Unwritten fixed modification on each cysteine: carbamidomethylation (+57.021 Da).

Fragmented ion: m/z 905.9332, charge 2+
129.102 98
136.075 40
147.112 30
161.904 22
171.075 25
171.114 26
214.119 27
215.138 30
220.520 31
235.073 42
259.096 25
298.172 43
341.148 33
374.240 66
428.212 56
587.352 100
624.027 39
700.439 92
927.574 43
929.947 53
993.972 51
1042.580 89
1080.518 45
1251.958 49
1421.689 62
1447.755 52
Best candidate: M(ox)SEEEFDQVINVNLK (confidence 0.99)
Modified residues: oxidation on M1
Monoisotopic mass: 1809.8455 Da
Precursor mass error: +3.5 ppm
Explained intensity: 52%
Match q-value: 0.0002
Source protein: 3-oxoacyl-[acyl-carrier-protein] reductase (fabG, B0MI41)
Measured neutral mass: 1809.852 Da
Peak annotations:
129.102 98 y1-H2O
136.075 40 ?
147.112 30 y1
161.904 22 ?
171.075 25 b2-CH4SO
171.114 26 ?
214.119 27 internal NV
215.138 30 ?
220.520 31 ?
235.073 42 b2
259.096 25 ?
298.172 43 ?
341.148 33 ?
374.240 66 y3
428.212 56 ?
587.352 100 y5
624.027 39 ?
700.439 92 y6
927.574 43 y8
929.947 53 ?
993.972 51 ?
1042.580 89 y9
1080.518 45 ?
1251.958 49 ?
1421.689 62 ?
1447.755 52 y12

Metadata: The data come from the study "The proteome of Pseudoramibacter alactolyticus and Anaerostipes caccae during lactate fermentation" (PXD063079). Organisms in this study: Anaerostipes caccae and Pseudoramibacter alactolyticus. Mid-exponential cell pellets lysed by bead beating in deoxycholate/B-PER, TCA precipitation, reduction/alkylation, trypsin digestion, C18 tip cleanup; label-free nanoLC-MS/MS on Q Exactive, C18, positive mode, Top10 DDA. Recorded for this sample: material: cells; time: mid-exponential phase. Digest: trypsin. How were the spectra acquired? On Q Exactive, using HCD.